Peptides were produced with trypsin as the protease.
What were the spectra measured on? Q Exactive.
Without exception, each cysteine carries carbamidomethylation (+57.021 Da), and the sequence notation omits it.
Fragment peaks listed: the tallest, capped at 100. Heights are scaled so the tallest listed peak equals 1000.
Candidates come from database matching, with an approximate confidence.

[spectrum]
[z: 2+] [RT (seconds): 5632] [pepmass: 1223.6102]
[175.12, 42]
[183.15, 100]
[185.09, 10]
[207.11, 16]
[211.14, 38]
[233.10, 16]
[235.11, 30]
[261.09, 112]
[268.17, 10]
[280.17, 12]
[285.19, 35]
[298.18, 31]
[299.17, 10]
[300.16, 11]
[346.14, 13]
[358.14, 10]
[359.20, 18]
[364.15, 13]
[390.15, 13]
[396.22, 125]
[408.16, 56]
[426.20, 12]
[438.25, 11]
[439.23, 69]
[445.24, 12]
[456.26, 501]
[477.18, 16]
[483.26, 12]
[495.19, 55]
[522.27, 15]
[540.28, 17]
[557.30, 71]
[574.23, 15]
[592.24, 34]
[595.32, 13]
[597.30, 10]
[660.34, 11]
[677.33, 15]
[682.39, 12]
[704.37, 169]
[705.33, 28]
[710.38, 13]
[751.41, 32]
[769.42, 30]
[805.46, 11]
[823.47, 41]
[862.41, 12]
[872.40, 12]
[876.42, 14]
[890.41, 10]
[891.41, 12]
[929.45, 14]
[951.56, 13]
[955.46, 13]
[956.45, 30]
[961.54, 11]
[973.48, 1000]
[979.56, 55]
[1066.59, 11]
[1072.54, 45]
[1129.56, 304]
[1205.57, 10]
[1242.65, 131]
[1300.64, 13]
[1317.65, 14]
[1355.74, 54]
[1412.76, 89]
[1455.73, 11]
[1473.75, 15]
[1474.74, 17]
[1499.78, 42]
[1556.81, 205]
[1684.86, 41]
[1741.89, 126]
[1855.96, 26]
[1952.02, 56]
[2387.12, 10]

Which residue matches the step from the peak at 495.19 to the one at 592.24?
It works out to 97.05, which fits proline (P) (residue mass 97.05).

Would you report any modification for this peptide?
None to report.

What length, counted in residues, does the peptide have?
Residues: 24.

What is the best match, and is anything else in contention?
{"MEFSPIGQGSGLLGVPGDFTPPSR": "99%"}

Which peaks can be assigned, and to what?
175.12  y1
359.20  y3
456.26  y4
557.30  y5
704.37  y6
876.42  y8
973.48  y9
1072.54  y10
1129.56  y11
1242.65  y12
1355.74  y13
1412.76  y14
1499.78  y15
1556.81  y16
1684.86  y17
1741.89  y18
1952.02  y20
261.09  b2
408.16  b3
495.19  b4
592.24  b5
705.33  b6
890.41  b8
1317.65  b13
1473.75  b15
438.25  y4-H2O
439.23  y4-NH3
540.28  y5-NH3
955.46  y9-H2O
956.45  y9-NH3
390.15  b3-H2O
477.18  b4-H2O
574.23  b5-H2O
872.40  b8-H2O
1455.73  b15-H2O
233.10  a2
677.33  a6
862.41  a8
183.15  PI-CO internal
185.09  SP internal
207.11  FS-CO internal
211.14  PI internal
235.11  FS internal
268.17  PIG internal
280.17  SPI-H2O internal
298.18  SPI internal
299.17  IGQ internal
346.14  EFS-H2O internal
364.15  EFS internal
396.22  PIGQ internal
445.24  FSPI internal
1474.74  b15 13C

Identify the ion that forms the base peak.
The ion at m/z 973.48 is y9, corresponding to the last 9 residues (PGDFTPPSR), charge 1+.

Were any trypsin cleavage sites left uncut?
None.

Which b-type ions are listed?
b2, b3, b4, b5, b6, b8, b13 and b15.

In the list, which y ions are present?
y1, y3, y4, y5, y6, y8, y9, y10, y11, y12, y13, y14, y15, y16, y17, y18 and y20.